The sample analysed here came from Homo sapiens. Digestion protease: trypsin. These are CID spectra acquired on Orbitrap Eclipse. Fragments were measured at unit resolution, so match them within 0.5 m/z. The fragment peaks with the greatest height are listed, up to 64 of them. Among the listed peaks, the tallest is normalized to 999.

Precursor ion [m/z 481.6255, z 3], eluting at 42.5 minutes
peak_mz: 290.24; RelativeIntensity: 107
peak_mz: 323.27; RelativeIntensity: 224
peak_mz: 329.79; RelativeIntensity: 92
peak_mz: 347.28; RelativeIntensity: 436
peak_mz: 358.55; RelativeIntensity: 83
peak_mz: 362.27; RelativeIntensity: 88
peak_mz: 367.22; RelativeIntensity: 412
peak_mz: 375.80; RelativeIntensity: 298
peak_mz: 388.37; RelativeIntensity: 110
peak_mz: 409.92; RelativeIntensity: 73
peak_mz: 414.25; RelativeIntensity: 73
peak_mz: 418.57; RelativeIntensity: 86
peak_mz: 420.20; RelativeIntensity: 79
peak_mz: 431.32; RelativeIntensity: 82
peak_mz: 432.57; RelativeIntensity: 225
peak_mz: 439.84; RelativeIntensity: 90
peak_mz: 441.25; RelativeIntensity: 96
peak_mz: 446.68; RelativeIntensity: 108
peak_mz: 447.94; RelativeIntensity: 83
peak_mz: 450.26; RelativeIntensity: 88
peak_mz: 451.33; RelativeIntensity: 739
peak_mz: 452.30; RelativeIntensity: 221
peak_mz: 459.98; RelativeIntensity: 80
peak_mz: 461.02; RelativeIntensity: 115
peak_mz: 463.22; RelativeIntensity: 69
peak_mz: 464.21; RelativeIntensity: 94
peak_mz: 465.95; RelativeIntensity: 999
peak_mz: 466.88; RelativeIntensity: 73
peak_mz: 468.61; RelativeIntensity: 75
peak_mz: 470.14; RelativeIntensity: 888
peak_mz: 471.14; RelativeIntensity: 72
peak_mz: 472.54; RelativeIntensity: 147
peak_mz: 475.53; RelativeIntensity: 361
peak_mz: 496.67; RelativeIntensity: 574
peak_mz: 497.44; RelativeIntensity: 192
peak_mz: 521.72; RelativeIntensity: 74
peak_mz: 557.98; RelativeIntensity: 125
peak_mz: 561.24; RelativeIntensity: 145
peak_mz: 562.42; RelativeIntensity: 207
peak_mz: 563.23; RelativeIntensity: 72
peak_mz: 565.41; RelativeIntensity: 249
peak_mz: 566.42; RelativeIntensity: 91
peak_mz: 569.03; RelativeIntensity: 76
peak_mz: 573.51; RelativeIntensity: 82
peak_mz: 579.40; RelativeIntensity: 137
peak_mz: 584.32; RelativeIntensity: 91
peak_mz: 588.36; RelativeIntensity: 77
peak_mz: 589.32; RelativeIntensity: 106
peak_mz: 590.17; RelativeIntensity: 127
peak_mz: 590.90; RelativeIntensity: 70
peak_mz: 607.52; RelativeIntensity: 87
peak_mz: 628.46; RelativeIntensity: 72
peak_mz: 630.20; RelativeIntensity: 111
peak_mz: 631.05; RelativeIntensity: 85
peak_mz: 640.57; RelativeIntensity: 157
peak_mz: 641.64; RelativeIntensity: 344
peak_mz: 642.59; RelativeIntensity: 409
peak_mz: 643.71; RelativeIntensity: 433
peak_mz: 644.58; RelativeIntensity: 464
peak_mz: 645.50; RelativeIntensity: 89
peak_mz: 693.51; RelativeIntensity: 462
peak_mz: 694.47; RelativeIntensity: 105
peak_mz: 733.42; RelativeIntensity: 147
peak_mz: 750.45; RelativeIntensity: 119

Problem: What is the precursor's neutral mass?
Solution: From (m/z − 1.00728) × 3 we get 1441.855 Da.

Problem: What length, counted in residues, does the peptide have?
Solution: Number of residues: 7.

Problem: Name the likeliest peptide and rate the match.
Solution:
#1 (tmtpro)-FIQGNQK(tmtpro) (99%)

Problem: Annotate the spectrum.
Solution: y(3)^2 or b(3)^2 (347.28) | y(4)^2 or b(4)^2 (375.80) | y(5)^2 (439.84) | y(1) (451.33) | y(6)^2 or b(6)^2 (496.67) | y(2)-17 (562.42) | y(2)-17 iso1 (563.23) | b(2) (565.41) | b(2) iso1 (566.42) | y(2) (579.40) | y(3) or b(3) (693.51) | y(4) or b(4) (750.45)

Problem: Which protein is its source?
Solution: Unconventional myosin-Ib (MYO1B, O43795), residues 1110 to 1116.

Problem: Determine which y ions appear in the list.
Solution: y1, y2 and y5.

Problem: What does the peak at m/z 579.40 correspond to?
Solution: m/z: 579.40 | Ion: y(2) | Description: the last 2 residues (QK), charge 1+